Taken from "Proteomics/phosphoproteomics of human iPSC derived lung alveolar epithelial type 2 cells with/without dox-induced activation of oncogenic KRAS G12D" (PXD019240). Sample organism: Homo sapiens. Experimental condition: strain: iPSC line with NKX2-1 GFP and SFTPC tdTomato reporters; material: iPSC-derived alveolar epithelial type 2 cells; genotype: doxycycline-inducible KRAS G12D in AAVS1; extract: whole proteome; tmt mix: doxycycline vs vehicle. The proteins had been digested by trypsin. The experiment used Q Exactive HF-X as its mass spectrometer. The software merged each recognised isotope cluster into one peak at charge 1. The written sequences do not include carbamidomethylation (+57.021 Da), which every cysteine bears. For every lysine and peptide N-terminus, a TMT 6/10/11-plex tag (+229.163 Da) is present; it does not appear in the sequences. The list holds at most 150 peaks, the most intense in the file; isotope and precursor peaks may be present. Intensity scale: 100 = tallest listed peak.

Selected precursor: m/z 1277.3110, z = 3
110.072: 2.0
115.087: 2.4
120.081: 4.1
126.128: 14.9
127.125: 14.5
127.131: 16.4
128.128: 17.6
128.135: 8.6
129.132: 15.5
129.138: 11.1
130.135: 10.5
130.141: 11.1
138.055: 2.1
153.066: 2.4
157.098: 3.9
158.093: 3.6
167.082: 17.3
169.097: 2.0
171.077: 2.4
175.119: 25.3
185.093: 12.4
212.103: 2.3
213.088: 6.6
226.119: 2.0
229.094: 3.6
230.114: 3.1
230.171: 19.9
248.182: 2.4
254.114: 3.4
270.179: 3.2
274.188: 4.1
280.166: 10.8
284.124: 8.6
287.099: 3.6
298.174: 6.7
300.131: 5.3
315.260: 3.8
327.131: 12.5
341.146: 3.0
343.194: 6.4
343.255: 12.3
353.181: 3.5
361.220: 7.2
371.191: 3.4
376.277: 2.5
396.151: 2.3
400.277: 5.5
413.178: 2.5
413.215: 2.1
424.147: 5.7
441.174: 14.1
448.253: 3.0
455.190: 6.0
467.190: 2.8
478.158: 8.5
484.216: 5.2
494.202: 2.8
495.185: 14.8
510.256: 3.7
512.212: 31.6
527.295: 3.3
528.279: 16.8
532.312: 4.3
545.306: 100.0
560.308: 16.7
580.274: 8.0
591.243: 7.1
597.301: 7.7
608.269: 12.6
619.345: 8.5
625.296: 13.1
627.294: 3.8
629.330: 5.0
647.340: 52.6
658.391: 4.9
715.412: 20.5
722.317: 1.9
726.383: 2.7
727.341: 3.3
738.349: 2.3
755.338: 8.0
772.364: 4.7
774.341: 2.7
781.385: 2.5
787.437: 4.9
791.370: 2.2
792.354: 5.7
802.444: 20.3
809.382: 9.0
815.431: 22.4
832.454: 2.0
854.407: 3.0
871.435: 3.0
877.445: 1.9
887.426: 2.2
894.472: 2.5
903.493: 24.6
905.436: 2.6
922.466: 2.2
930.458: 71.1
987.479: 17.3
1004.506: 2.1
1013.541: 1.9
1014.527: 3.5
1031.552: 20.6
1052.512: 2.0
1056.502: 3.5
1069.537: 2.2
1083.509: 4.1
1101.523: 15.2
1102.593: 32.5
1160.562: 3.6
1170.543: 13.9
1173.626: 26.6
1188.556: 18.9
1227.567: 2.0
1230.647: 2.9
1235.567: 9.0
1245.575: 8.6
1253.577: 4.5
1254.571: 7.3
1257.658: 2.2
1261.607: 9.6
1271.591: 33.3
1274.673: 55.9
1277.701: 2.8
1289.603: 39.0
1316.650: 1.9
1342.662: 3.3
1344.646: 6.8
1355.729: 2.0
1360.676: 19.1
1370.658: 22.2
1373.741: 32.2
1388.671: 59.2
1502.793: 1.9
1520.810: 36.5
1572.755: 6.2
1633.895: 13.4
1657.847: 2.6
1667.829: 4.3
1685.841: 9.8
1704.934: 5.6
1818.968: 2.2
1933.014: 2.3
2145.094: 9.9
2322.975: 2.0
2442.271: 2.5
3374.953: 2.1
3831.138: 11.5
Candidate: LGCSPAN[+0.9840]GNSTVPSLPDNNALFVTAAQTSGLPSSVR
ID confidence: 99%
Modifications: deamidation on N7 | Formula: C160[13C]4H266N45[15N]O57S | Calculated mass: 3828.9155 Da | Explained intensity: 82% | Bond coverage: 32 of 35
Matched peaks: 175.119 (y1 +R); 274.188 (y2 +V); 361.220 (y3 +S); 448.253 (y4 +S); 545.306 (y5 +P); 658.391 (y6 +L); 715.412 (y7 +G); 802.444 (y8 +S); 903.493 (y9 +T); 1031.552 (y10 +Q); 1102.593 (y11 +A); 1173.626 (y12 +A); 1274.673 (y13 +T); 1373.741 (y14 +V); 1520.810 (y15 +F); 1633.895 (y16 +L); 1704.934 (y17 +A); 1818.968 (y18 +N); 1933.014 (y19 +N); 2145.094 (y21 +PD); 2442.271 (y24 +PSL); 343.255 (b1 +L); 400.277 (b2 +G); 560.308 (b3 +C); 647.340 (b4 +S); 815.431 (b6 +PA); 930.458 (b7 +N[+0.9840]); 987.479 (b8 +G); 1101.523 (b9 +N); 1188.556 (b10 +S); 1289.603 (b11 +T); 1388.671 (b12 +V); 1572.755 (b14 +PS); 1685.841 (b15 +L); 158.093 (y1-17); 527.295 (y5-18); 528.279 (y5-17); 1013.541 (y10-18); 1014.527 (y10-17); 1355.729 (y14-18); 1502.793 (y15-18); 629.330 (b4-18); 726.383 (b5-18); 1083.509 (b9-18); 1170.543 (b10-18); 1271.591 (b11-18); 1370.658 (b12-18); 1667.829 (b15-18); 315.260 (a1); 532.312 (a3); 619.345 (a4); 787.437 (a6); 1160.562 (a10); 1261.607 (a11); 1360.676 (a12); 1657.847 (a15); 157.098 (SP-28 internal); 167.082 (SP-18 internal); 169.097 (PA internal); 185.093 (SP internal); 212.103 (QT-18 internal); 213.088 (PD internal); 229.094 (NN internal); 230.114 (QT internal); 284.124 (PAN[+0.9840] internal); 287.099 (N[+0.9840]GN internal); 300.131 (NNA internal); 327.131 (PDN internal); 341.146 (PAN[+0.9840]G internal); 371.191 (PSSV internal); 413.215 (NNAL internal); 441.174 (PDNN internal); 455.190 (PAN[+0.9840]GN internal); 510.256 (PSLPD internal); 512.212 (PDNNA internal); 625.296 (PDNNAL internal); 120.081 (imm(F)); 230.171 (cleaved tag); 126.128 (reporter); 127.125 (reporter); 127.131 (reporter); 128.128 (reporter); 128.135 (reporter); 129.132 (reporter); 129.138 (reporter); 130.135 (reporter); 130.141 (reporter)